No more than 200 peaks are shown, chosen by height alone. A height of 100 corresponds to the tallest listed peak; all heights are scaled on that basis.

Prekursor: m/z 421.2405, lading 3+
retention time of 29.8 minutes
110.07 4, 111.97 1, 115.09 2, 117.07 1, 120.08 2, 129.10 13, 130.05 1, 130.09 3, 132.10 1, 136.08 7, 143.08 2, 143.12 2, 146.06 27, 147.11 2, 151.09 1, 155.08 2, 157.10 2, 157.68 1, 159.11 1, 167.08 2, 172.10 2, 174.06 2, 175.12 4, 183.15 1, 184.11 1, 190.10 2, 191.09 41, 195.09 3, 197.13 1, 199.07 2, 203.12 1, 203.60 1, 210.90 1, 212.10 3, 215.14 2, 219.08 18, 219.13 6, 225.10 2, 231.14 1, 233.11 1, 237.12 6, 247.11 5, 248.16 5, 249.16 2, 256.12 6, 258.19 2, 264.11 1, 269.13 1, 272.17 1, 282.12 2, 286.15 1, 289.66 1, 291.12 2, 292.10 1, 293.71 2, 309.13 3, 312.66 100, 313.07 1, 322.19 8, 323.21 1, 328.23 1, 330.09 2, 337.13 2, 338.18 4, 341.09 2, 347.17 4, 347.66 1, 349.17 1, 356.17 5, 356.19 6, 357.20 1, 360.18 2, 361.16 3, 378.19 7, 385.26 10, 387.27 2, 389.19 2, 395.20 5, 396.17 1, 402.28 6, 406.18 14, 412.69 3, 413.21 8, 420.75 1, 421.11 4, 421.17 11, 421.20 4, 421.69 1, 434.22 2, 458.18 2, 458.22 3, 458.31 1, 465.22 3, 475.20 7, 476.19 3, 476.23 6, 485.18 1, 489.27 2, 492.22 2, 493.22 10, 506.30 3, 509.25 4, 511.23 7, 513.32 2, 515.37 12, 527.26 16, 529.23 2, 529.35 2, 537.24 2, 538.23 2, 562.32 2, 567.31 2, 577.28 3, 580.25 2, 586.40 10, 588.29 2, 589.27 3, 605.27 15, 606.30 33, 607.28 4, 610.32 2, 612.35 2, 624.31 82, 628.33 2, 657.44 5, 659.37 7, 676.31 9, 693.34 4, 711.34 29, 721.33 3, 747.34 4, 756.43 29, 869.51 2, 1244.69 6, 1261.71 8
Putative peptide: RTMSEAALVRK - 0.90
Theoretical neutral mass: 1260.6972 Da
Mass error: +1.9 ppm
Explained intensity: 14%
Precursor neutral mass: 1260.700 Da
Order not fixed by the main ion series: R1-M3, V9-R10
Fragment annotation: y(1) = 147.11 | y(3) = 402.28 | y(4) = 515.37 | y(4)++ = 258.19 | y(5) = 586.40 | y(5)++ = 293.71 | y(6) = 657.44 | b(3) = 389.19 | b(4) = 476.23 | b(5) = 605.27 | b(6) = 676.31 | b(7) = 747.34 | y(1)-H2O = 129.10 | y(1)-NH3 = 130.09 | y(3)-NH3 = 385.26 | b(4)-H2O = 458.22 | a(5) = 577.28 | parent = 1261.71

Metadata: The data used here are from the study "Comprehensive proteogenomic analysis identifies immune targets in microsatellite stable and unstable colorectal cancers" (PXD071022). organism=Homo sapiens. Recorded for this sample: material: primary tumor tissue (colon); clinical group: colorectal adenocarcinoma; extract: HLA class I peptides (W6/32 immunoprecipitation). These are peptides measured without any protease digest. The mass spectrometer used for acquisition was Orbitrap Ascend.